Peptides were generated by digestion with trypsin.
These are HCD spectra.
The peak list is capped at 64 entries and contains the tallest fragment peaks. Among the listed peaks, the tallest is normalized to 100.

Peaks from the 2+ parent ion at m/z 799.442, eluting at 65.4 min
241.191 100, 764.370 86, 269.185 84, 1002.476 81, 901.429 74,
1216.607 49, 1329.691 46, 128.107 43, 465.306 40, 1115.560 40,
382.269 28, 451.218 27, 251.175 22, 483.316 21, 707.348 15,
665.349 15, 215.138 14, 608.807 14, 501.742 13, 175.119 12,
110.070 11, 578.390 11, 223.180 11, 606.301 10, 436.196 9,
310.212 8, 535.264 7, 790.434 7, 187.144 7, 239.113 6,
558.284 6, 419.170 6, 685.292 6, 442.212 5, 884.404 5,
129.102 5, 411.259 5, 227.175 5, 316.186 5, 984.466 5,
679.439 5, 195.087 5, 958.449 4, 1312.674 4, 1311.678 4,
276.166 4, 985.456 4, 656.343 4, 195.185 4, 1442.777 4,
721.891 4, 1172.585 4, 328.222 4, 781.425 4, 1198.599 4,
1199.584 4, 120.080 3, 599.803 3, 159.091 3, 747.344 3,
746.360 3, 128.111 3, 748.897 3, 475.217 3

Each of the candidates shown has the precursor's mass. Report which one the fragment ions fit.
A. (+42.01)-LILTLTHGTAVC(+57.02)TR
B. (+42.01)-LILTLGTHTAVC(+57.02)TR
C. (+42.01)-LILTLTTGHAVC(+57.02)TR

Choice A ((+42.01)-LILTLTHGTAVC(+57.02)TR).

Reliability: near certain
Fragment ions:
241.191 a2
764.370 y7
269.185 b2
1002.476 y9
901.429 y8
1216.607 y11
1329.691 y12
128.107 a1
465.306 b4-18
1115.560 y10
382.269 b3
451.218 y8^2
251.175 b2-18
483.316 b4
707.348 y6
665.349 y12^2
215.138 int LT
608.807 y11^2
501.742 y9^2
175.119 y1
110.070 imm(H)
578.390 b5-18
606.301 y5
436.196 y3
310.212 int ILT-18
535.264 y4
790.434 p-18^2
187.144 int LT-28
239.113 int TH
558.284 y10^2
419.170 y3-17
442.212 y8-18^2
884.404 y8-17
227.175 int IL
316.186 int TLT
984.466 y9-18
679.439 b6-18
195.087 int HG
1312.674 y12-17
1311.678 y12-18
276.166 y2
985.456 y9-17
656.343 y12-18^2
1442.777 y13
721.891 y13^2
328.222 int ILT
1198.599 y11-18
1199.584 y11-17
599.803 y11-18^2
747.344 y7-17
746.360 y7-18